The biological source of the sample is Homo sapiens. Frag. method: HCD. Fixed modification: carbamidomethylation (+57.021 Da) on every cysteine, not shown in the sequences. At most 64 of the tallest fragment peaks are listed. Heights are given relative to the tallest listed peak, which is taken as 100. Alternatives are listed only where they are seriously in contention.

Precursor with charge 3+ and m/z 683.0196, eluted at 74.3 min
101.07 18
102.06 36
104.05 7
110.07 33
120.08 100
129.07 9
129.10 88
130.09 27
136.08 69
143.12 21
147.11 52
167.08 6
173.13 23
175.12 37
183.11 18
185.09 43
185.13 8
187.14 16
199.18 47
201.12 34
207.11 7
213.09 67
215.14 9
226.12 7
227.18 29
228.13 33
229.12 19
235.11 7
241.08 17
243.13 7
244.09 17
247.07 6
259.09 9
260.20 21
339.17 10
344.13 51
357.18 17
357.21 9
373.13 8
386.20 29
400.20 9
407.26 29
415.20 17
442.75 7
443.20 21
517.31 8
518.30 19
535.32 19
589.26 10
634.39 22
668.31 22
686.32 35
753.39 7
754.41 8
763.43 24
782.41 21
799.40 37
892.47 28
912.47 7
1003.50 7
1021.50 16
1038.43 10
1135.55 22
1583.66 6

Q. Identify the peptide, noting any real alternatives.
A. PDMVKDIINEEEVQFLK
Certainty: secure
Competing matches: none

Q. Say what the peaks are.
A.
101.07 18 imm. Q
102.06 36 imm. E
104.05 7 imm. M
110.07 33 none
120.08 100 imm. F
129.07 9 none
129.10 88 y1-H2O
130.09 27 y1-NH3
136.08 69 none
143.12 21 none
147.11 52 y1
167.08 6 none
173.13 23 none
175.12 37 none
183.11 18 none
185.09 43 a2
185.13 8 none
187.14 16 none
199.18 47 internal-II-CO
201.12 34 internal-DI-CO
207.11 7 none
213.09 67 b2
215.14 9 none
226.12 7 none
227.18 29 internal-II
228.13 33 internal-IN
229.12 19 internal-DI
235.11 7 none
241.08 17 internal-EE-H2O
243.13 7 none
244.09 17 internal-NE
247.07 6 internal-DM
259.09 9 internal-EE
260.20 21 y2
339.17 10 internal-INE-H2O
344.13 51 b3
357.18 17 internal-INE
357.21 9 internal-KDI
373.13 8 internal-NEE
386.20 29 none
400.20 9 b7²⁺
407.26 29 y3
415.20 17 a4
442.75 7 none
443.20 21 b4
517.31 8 y4-H2O
518.30 19 y4-NH3
535.32 19 y4
589.26 10 none
634.39 22 y5
668.31 22 b6-H2O
686.32 35 b6
753.39 7 none
754.41 8 none
763.43 24 y6
782.41 21 none
799.40 37 b7
892.47 28 y7
912.47 7 none
1003.50 7 y8-H2O
1021.50 16 y8
1038.43 10 none
1135.55 22 y9
1583.66 6 none

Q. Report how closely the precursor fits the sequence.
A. With a calculated m/z of 683.0187, the error comes to +1.3 ppm.

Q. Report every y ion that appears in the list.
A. y1, y2, y3, y4, y5, y6, y7, y8 and y9.

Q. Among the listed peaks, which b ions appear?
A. b2, b3, b4, b6 and b7.